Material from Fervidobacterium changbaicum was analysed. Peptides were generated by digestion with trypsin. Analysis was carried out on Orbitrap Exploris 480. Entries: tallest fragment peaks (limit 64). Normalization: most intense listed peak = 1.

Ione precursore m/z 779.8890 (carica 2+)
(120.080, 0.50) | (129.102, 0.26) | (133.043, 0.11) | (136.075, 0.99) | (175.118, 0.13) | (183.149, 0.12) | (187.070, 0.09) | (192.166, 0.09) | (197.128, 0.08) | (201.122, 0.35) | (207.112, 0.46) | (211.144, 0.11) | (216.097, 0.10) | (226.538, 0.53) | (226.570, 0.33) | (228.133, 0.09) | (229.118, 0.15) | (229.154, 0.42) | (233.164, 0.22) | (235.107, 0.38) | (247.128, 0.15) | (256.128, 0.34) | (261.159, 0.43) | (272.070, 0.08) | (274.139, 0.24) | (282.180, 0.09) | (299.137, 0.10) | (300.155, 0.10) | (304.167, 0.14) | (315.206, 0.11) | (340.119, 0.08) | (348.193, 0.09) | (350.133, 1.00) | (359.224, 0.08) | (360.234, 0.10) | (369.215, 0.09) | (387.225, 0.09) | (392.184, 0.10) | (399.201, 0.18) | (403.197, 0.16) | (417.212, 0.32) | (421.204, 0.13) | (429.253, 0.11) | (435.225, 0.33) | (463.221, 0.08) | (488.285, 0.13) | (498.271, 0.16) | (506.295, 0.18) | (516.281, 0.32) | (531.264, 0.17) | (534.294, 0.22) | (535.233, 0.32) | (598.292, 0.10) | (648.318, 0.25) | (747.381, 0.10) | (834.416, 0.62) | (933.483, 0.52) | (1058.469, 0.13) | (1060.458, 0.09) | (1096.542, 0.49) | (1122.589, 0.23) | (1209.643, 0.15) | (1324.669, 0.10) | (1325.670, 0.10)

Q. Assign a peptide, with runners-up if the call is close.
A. YADIYVSVLGDESK
Match confidence: near certain

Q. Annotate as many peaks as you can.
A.
535.233 y5
648.318 y6
747.381 y7
834.416 y8
933.483 y9
1096.542 y10
1209.643 y11
1324.669 y12
235.107 b2
350.133 b3
463.221 b4
129.102 y1-18
207.112 a2
435.225 a4
300.155 int. ADI
136.075 imm Y
1325.670 y12 M+1